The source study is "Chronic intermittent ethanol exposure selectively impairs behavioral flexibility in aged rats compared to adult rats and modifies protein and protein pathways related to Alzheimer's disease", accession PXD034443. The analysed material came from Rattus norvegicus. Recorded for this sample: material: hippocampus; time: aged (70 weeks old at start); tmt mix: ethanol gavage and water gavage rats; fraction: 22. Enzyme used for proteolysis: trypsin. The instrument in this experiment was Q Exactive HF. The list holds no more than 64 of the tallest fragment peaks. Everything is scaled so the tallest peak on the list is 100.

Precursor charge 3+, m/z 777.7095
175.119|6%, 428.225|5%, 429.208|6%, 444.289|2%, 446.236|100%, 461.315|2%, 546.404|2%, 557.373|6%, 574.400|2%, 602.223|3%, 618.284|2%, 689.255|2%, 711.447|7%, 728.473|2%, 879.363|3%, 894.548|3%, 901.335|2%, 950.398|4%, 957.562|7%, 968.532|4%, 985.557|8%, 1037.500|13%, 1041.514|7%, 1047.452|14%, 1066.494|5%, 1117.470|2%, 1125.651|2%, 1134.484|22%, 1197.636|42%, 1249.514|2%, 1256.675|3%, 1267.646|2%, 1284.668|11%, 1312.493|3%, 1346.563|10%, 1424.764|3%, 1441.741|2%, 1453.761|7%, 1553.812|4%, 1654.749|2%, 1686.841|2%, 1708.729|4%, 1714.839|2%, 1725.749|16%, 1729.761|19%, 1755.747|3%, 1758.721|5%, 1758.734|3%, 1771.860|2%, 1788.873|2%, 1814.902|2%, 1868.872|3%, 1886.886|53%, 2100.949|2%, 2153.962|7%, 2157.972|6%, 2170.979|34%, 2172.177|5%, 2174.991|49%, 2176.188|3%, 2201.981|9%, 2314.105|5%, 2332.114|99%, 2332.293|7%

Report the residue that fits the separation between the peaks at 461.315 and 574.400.
Observed 113.085, residue mass 113.084, matched to leucine or isoleucine (L/I).

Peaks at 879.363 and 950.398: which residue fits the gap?
Delta = 71.035; match: alanine (A) (residue mass 71.037).

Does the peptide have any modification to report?
Yes. Reportable: a TMTpro tag on the N-terminus, carbamidomethylation on C6 and carbamidomethylation on C13.

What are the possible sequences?
(+304.21)-RLPGPC(+57.02)PDSPATC(+57.02)GDPSSR, almost certain, 99%

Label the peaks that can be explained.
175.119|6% y1, 428.225|5% y4-H2O, 429.208|6% y4-NH3, 444.289|2% unknown, 446.236|100% y4, 461.315|2% b1, 546.404|2% a2, 557.373|6% b2-NH3, 574.400|2% b2, 602.223|3% PATC(+57.02)GD internal, 618.284|2% y6, 689.255|2% unknown, 711.447|7% b4-NH3, 728.473|2% b4, 879.363|3% y8, 894.548|3% unknown, 901.335|2% unknown, 950.398|4% y9, 957.562|7% a6, 968.532|4% b6-NH3, 985.557|8% b6, 1037.500|13% unknown, 1041.514|7% unknown, 1047.452|14% y10, 1066.494|5% unknown, 1117.470|2% unknown, 1125.651|2% unknown, 1134.484|22% y11, 1197.636|42% b8, 1249.514|2% y12, 1256.675|3% a9, 1267.646|2% b9-NH3, 1284.668|11% b9, 1312.493|3% unknown, 1346.563|10% y13, 1424.764|3% unknown, 1441.741|2% unknown, 1453.761|7% unknown, 1553.812|4% b12, 1654.749|2% unknown, 1686.841|2% unknown, 1708.729|4% unknown, 1714.839|2% unknown, 1725.749|16% unknown, 1729.761|19% unknown, 1755.747|3% unknown, 1758.721|5% unknown, 1758.734|3% unknown, 1771.860|2% unknown, 1788.873|2% unknown, 1814.902|2% unknown, 1868.872|3% b15-NH3, 1886.886|53% unknown, 2100.949|2% unknown, 2153.962|7% unknown, 2157.972|6% unknown, 2170.979|34% unknown, 2172.177|5% unknown, 2174.991|49% unknown, 2176.188|3% unknown, 2201.981|9% unknown, 2314.105|5% unknown, 2332.114|99% unknown, 2332.293|7% unknown

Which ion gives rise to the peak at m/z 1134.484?
The peak at m/z 1134.484 is assigned to y11, which represents the last 11 residues (SPATCGDPSSR), charge 1+.

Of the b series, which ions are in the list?
b1, b2, b4, b6, b8, b9 and b12.

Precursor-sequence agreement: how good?
Expected m/z 777.7095; deviation -0.1 ppm.

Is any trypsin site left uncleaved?
Uncut after R1; total 1.